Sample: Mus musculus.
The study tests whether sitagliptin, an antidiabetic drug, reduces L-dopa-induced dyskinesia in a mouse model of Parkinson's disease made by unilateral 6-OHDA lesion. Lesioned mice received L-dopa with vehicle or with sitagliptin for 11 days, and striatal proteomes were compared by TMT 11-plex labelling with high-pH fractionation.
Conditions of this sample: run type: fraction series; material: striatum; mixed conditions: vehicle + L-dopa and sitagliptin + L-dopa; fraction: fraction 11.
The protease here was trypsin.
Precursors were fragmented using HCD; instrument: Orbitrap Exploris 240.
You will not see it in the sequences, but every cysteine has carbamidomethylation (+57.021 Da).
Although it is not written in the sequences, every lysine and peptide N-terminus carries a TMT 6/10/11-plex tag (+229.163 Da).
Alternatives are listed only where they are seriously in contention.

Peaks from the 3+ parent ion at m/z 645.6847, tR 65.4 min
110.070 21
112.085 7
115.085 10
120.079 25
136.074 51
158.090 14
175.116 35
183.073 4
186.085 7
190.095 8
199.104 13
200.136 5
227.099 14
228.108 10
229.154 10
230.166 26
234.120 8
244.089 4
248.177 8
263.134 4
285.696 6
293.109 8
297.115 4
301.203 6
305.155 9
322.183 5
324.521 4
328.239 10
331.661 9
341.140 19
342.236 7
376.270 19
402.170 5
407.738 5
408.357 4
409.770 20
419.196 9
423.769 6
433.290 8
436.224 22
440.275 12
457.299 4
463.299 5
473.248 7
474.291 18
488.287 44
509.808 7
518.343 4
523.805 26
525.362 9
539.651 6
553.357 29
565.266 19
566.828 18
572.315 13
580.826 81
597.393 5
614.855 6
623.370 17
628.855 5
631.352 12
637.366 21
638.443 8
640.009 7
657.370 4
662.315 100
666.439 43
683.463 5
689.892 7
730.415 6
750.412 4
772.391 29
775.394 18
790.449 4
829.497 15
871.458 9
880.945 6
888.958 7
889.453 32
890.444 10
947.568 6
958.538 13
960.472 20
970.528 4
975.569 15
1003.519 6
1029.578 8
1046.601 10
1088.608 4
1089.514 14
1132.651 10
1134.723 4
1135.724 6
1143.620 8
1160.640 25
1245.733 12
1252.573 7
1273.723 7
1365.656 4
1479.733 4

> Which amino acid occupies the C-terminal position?
Arginine (R).

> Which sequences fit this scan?
ARLLYEANLPENFR
Probability correct: 99%

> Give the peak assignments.
* 175.116 = y1
* 322.183 = y2
* 436.224 = y3
* 565.266 = y4
* 662.315 = y5
* 331.661 = y5^2
* 775.394 = y6
* 960.472 = y8
* 1089.514 = y9
* 1252.573 = y10
* 1365.656 = y11
* 301.203 = b1
* 457.299 = b2
* 229.154 = b2^2
* 285.696 = b3^2
* 683.463 = b4
* 342.236 = b4^2
* 423.769 = b5^2
* 975.569 = b6
* 488.287 = b6^2
* 1046.601 = b7
* 523.805 = b7^2
* 1160.640 = b8
* 580.826 = b8^2
* 1273.723 = b9
* 637.366 = b9^2
* 750.412 = b11^2
* 158.090 = y1-17
* 305.155 = y2-17
* 419.196 = y3-17
* 440.275 = b2-17
* 553.357 = b3-17
* 666.439 = b4-17
* 829.497 = b5-17
* 958.538 = b6-17
* 1029.578 = b7-17
* 1143.620 = b8-17
* 572.315 = b8-17^2
* 628.855 = b9-17^2
* 947.568 = a6
* 1132.651 = a8
* 1245.733 = a9
* 640.009 = precursor-17^3
* 186.085 = internal AN
* 199.104 = internal PE-28
* 227.099 = internal PE
* 244.089 = internal EN
* 293.109 = internal YE
* 341.140 = internal PEN
* 112.085 = imm R-17
* 120.079 = imm F
* 136.074 = imm Y
* 230.166 = intact tag